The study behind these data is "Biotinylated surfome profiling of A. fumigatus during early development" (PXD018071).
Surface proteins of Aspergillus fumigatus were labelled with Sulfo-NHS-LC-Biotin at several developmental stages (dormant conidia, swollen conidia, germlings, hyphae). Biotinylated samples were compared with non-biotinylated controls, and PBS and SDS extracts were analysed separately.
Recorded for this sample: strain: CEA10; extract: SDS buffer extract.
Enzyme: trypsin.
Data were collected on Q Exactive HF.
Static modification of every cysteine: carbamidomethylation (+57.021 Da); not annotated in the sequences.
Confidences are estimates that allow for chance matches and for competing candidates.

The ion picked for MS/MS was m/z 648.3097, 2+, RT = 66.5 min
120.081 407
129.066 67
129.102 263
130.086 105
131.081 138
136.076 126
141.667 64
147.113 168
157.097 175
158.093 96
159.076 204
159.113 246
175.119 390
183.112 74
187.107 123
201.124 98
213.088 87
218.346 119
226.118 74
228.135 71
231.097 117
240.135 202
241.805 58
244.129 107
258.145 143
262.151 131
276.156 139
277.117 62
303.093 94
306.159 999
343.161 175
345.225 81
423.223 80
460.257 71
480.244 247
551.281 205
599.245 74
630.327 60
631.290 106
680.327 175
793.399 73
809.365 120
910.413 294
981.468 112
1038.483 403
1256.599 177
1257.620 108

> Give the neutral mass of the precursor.
It comes to 1294.605 Da, via (m/z − 1.00728) × 2.

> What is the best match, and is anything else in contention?
ASVGATEEAGFEK, 99%

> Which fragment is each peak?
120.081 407 imm F
129.066 67 GA internal
129.102 263 y1-H2O
130.086 105 y1-NH3
131.081 138 a2
136.076 126 unknown
141.667 64 unknown
147.113 168 y1
157.097 175 VG internal
158.093 96 unknown
159.076 204 b2
159.113 246 SV-CO internal
175.119 390 unknown
183.112 74 unknown
187.107 123 SV internal
201.124 98 unknown
213.088 87 TE-H2O internal
218.346 119 unknown
226.118 74 SVG-H2O internal
228.135 71 VGA internal
231.097 117 TE internal
240.135 202 b3-H2O
241.805 58 unknown
244.129 107 SVG internal
258.145 143 b3
262.151 131 unknown
276.156 139 y2
277.117 62 FE internal
303.093 94 unknown
306.159 999 unknown
343.161 175 unknown
345.225 81 unknown
423.223 80 y3
460.257 71 unknown
480.244 247 y4
551.281 205 y5
599.245 74 unknown
630.327 60 unknown
631.290 106 unknown
680.327 175 y6
793.399 73 unknown
809.365 120 y7
910.413 294 y8
981.468 112 unknown
1038.483 403 y10
1256.599 177 unknown
1257.620 108 unknown

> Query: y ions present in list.
y1, y2, y3, y4, y5, y6, y7, y8 and y10.

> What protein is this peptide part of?
Histone deacetylase interacting domain-containing protein (KXV57_003784, A0A9P4ZR68), residues 1581 to 1593.

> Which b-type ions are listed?
b2 and b3.

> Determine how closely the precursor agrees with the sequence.
Calc. m/z 648.3093, error +0.6 ppm.